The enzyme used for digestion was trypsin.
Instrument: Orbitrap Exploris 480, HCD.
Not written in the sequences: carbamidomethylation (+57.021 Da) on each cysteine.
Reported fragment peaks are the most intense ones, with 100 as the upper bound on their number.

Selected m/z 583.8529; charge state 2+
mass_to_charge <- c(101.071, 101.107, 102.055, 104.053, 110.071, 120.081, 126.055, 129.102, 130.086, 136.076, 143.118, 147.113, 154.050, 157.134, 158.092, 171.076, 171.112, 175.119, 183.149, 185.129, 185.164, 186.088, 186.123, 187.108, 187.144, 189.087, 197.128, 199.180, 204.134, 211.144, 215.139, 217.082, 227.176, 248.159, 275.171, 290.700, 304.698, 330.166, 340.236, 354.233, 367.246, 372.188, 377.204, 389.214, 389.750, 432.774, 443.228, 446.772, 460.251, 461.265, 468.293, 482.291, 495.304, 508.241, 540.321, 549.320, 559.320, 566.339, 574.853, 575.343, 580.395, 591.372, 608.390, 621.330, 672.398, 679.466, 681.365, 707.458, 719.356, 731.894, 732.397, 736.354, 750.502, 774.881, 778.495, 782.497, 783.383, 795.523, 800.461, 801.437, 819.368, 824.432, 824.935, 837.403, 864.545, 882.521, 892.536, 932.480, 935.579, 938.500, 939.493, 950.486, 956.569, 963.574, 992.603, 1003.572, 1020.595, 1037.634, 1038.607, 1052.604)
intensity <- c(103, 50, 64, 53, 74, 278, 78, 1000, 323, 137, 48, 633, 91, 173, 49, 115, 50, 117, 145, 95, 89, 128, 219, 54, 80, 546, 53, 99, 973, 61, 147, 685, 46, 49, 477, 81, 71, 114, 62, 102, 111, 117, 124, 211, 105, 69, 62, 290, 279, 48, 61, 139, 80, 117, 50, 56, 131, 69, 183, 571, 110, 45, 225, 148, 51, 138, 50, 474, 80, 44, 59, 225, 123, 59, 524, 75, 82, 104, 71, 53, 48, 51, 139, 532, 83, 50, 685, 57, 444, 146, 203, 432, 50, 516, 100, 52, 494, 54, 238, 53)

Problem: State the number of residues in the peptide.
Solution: It contains 11 residues.

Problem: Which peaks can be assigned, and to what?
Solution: immonium Q 101.07, immonium K 101.11, y1-H2O 129.10, y1-NH3 130.09, int. VA-CO 143.12, y1 147.11, int. AN-CO 158.09, int. VA 171.11, a2 183.15, int. AN 186.09, y2-H2O 186.12, y2-NH3 187.11, y2 204.13, b2 211.14, y3 275.17, b5^2 304.70, b6^2 354.23, b3 367.25, y4-NH3 372.19, y4 389.21, b7^2 389.75, y5-NH3 443.23, b8^2 446.77, y5 460.25, b9^2 482.29, b4 495.30, y6 559.32, precursor-H2O^2 574.85, precursor-NH3^2 575.34, a5 580.40, b5 608.39, y7 672.40, a6 679.47, b6 707.46, a7 750.50, b7 778.50, y8 800.46, a8 864.55, b8 892.54, a9 935.58, y9 956.57, b9 963.57, a10 992.60, b10-NH3 1003.57, b10 1020.60

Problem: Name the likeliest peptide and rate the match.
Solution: PLRQIVANAGK
Estimated probability: 0.99
Other contenders: none

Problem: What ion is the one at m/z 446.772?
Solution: You are looking at b8^2 at m/z 446.772, which corresponds to the first 8 residues (PLRQIVAN), charge 2+.

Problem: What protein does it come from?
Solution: Chaperonin GroEL (groEL, A6LIG0, Parabacteroides distasonis), residues 450 to 460 (not unique: other genes encoding it, 2).